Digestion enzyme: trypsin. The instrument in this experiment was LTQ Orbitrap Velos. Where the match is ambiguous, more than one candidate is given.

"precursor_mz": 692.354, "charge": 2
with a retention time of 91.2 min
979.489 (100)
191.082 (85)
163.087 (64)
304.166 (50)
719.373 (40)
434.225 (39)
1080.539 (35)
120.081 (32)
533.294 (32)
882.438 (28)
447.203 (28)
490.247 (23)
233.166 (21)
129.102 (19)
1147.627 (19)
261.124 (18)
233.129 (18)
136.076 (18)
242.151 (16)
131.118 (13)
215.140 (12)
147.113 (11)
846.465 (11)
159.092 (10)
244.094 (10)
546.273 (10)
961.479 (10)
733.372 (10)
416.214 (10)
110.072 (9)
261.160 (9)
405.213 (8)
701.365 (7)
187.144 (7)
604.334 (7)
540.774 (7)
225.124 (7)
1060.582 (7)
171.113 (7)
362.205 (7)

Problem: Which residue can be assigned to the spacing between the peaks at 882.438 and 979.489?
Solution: Gap: 97.051 | Match: proline (P) | Residue mass: 97.053

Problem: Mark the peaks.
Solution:
147.11 y1 +K
434.23 y4 +GTE
533.29 y5 +V
719.37 y6 +W
882.44 y7 +Y
979.49 y8 +P
490.25 y8^2+
1080.54 y9 +T
540.77 y9^2+
191.08 b1 +[+43.0058]-F
304.17 b2 +I
405.21 b3 +T
129.10 y1-H2O
416.21 y4-H2O
701.37 y6-H2O
961.48 y8-H2O
163.09 a1
187.14 int. IT-CO
215.14 int. IT
233.13 int. PY-CO
261.12 int. PY
447.20 int. PYW
546.27 int. PYWV
120.08 imm F
136.08 imm Y
159.09 imm W

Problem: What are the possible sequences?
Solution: {"[+43.0058]-FITPYWVGTEK": "strong, 90%"}

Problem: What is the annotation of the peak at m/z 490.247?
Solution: m/z 490.247 represents y8^2+, namely the last 8 residues (PYWVGTEK), charge 2+.

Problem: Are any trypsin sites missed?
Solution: Zero missed sites.

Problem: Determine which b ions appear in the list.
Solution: b1, b2 and b3.